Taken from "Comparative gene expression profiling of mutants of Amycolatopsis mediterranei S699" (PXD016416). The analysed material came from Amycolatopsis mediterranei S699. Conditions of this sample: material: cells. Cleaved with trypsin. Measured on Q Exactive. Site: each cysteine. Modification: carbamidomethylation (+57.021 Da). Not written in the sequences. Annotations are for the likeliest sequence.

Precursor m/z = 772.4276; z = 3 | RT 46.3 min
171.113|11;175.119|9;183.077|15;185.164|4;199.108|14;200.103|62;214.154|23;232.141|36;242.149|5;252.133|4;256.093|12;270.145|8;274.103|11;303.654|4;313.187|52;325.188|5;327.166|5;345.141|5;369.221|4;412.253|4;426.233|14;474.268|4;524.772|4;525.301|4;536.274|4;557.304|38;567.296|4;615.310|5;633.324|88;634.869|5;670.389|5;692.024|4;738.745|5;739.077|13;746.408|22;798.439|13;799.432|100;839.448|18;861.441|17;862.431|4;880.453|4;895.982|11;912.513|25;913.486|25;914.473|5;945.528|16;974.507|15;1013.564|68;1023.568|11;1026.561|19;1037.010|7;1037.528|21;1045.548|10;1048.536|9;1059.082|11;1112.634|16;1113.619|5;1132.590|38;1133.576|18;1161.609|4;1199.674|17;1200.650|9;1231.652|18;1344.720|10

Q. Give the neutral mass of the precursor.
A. 2314.261 Da; that is (m/z − 1.00728) times 3.

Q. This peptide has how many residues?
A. Residue count: 22.

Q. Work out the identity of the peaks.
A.
y5	557.304
y2	232.141
y8	913.486
y9	1026.561
y15 2+	839.448
y17 2+	945.528
b2	199.108
b5	426.233
y7	798.439
y21 3+ isotope	739.077
int(TGD-H2O)	256.093
y19 2+	1023.568
int(TGD)	274.103
y16 2+	895.982
a2	171.113
y20 2+	1059.082
b11	1048.536
y1	175.119
b3	270.145
y6	670.389
b4	327.166
y21 3+	738.745
int(PAGV)	325.188
a3	242.149
b6	525.301
b3-H2O	252.133
b12	1161.609
b11 2+	524.772

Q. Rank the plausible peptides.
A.
1) TPAGVVLHTGDIKLDQLPLDGR (firm)
Likely interfering peptide: AQLVSALDLPPYEK, 2+, precursor 772.43. Ions: b2 200.103, b3 313.187, b4 412.253, y4 536.274, y5 633.324, y6 746.408, y9 1045.548, y10 1132.590, y11 1231.652